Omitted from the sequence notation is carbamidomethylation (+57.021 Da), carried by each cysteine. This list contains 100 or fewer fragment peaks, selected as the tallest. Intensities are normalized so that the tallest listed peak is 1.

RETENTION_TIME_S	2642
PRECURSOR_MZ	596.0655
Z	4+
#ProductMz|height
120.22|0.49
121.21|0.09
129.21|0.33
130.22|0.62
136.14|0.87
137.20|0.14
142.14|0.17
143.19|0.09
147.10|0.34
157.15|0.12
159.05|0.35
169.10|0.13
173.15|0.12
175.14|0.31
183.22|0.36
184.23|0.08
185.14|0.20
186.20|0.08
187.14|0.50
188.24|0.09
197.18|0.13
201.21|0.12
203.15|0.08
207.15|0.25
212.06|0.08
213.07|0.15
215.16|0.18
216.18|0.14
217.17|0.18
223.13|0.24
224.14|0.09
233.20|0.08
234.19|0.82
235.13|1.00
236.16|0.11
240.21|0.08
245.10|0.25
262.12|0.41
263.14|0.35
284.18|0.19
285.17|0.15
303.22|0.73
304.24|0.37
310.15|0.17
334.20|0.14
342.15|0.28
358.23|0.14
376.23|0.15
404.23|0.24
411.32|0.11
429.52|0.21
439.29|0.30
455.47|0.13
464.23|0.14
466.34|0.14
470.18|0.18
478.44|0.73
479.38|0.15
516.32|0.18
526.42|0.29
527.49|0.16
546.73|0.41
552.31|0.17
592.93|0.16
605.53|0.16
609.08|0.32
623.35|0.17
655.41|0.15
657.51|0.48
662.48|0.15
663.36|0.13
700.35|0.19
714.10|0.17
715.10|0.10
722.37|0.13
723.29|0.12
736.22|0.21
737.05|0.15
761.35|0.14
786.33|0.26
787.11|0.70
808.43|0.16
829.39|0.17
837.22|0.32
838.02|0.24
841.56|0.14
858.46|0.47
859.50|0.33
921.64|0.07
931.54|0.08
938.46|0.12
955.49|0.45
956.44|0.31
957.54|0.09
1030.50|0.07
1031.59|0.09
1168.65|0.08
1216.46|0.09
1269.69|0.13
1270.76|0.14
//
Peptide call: NFNPAIHHVWPIPPDEIAVSK
Match confidence: 99%
Explained intensity: 29%
Backbone bonds with an ion: 12 of 20
Observed mass: 2380.233 Da
Marked peaks: 234.19 (y2+), 478.44 (y9++), 120.22 (imm F), 657.51 (b11++), 858.46 (y8+), 955.49 (y9+), 262.12 (b2+), 159.05 (imm W), 147.10 (y1+), 859.50 (y8+ isotope), 609.08 (b10++), 956.44 (y9+ isotope), 245.10 (b2-NH3+), 404.23 (y4+), 714.10 (b12++), 376.23 (b3+), 761.35 (y7+), 466.34 (b8++), 938.46 (y9-NH3+), 931.54 (b8+), 1030.50 (b9+)

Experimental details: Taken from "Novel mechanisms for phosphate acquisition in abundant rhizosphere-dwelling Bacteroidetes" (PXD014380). Species of origin: Flavobacterium sp. 316. Sample conditions: strain: DSM2064 (UW101); treatment: phosphate deplete; dose: 50 µM KH2PO4; medium: Minimal A medium with glucose. Proteins were digested with trypsin. Instrument of acquisition: Orbitrap Fusion ETD. Fragment tolerance: 0.5 m/z.